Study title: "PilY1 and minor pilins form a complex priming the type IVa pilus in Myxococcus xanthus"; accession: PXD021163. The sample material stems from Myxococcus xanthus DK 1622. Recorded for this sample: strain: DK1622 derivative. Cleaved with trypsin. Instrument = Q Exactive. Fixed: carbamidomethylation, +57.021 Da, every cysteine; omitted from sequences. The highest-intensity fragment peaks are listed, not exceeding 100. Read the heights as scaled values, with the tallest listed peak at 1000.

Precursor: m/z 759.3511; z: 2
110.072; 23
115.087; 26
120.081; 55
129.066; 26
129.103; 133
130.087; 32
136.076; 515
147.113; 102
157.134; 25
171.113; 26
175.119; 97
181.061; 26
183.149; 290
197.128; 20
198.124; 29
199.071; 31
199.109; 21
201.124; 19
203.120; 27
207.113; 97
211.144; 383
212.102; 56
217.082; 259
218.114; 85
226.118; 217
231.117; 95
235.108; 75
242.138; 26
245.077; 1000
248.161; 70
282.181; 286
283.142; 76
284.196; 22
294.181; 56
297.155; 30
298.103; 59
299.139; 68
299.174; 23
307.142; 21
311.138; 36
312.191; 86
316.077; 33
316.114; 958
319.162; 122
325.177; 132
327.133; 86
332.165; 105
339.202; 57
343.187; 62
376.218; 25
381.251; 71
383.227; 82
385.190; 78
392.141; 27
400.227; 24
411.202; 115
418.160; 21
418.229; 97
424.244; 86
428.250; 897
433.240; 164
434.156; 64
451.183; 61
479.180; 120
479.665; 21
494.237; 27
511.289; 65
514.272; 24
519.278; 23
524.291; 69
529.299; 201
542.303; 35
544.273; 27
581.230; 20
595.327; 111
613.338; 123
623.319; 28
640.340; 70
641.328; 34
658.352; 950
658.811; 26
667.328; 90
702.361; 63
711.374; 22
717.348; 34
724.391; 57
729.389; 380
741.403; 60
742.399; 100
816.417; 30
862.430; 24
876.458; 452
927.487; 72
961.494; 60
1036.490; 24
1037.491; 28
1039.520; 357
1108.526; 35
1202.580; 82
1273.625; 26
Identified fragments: 120.081: Imm-F | 129.103: y1-H2O | 130.087: y1-NH3 | 136.076: Imm-Y | 147.113: y1 | 198.124: internal PQ-CO | 207.113: internal AY-CO | 217.082: a2 | 226.118: internal PQ | 235.108: internal AY | 245.077: b2 | 248.161: y2 | 283.142: internal PQG | 297.155: internal APQ | 298.103: b3-H2O | 299.139: internal YY-CO | 311.138: internal YF | 316.114: b3 | 327.133: internal YY | 376.218: y3 | 411.202: internal PQGQ | 433.240: y4 | 451.183: a4 | 479.180: b4 | 544.273: y5-NH3 | 640.340: y6-H2O | 641.328: y6-NH3 | 658.352: y6 | 711.374: y7-H2O | 729.389: y7 | 876.458: y8 | 1039.520: y9 | 1202.580: y10 | 1273.625: y11
Top hit: DEAYYFAPQGQTK
Est. probability: 99%
Modifications: none
Elemental formula: C69H96N16O23
Calculated mass: 1516.6834 Da
Precursor mass error: +2.8 ppm
Bonds covered: 10 of 12
Precursor neutral mass: 1516.688 Da
Stretches of unproven order: D1-E2, P8-Q9